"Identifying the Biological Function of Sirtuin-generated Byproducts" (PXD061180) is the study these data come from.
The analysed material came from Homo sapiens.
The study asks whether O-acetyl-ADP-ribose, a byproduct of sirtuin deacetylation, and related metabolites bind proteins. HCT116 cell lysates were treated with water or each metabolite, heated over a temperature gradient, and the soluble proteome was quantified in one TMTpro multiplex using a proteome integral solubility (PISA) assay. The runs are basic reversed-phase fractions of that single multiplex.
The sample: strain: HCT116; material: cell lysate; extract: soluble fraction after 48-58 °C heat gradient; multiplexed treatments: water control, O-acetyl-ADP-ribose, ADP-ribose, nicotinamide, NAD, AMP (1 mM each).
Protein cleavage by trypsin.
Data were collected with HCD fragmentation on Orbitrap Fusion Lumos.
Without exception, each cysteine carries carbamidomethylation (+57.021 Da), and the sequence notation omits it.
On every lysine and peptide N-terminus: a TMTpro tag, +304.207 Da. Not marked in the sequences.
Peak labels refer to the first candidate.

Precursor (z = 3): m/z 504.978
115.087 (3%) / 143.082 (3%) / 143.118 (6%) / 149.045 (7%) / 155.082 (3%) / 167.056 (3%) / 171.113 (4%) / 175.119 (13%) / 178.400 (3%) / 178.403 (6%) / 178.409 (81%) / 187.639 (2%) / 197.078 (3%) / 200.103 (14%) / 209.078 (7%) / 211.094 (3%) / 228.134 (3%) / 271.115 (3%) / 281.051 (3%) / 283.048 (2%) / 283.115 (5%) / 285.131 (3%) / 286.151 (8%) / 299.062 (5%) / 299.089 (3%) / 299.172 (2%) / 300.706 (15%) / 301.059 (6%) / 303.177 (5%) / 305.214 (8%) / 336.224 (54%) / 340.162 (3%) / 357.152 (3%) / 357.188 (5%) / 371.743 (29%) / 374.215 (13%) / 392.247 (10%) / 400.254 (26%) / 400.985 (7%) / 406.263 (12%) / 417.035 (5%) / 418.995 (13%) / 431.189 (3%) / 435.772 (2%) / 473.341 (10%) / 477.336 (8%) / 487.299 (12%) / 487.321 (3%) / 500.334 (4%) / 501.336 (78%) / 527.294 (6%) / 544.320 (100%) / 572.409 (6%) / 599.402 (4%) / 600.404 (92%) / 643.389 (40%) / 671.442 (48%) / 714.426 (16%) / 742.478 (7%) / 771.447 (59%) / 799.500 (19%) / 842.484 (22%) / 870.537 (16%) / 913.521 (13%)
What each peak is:
175.119 y1 +R
303.177 y2 +Q
374.215 y3 +A
487.299 y4 +L
544.320 y5 +G
643.389 y6 +V
714.426 y7 +A
771.447 y8 +G
842.484 y9 +A
913.521 y10 +A
501.336 b2 +PV
600.404 b3 +V
671.442 b4 +A
742.478 b5 +A
799.500 b6 +G
870.537 b7 +A
286.151 y2-NH3
357.188 y3-NH3
527.294 y5-NH3
473.341 a2
572.409 a3
115.087 int. AA-CO
143.082 int. AA
143.118 int. VA-CO
171.113 int. VA
200.103 int. AQ
228.134 int. GAV
299.172 int. VAAG
305.214 cleaved tag
Peptide call: PVVAAGAVGLAQR
Chance of being right: 99%
Theoretical neutral mass: 1511.9109 Da; Intensity explained: 64%; Bond coverage: 11 of 12; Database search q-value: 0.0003; Protein match: Medium-chain specific acyl-CoA dehydrogenase, mitochondrial (ACADM, P11310); Protein positions: 282-294; Taxon: Homo sapiens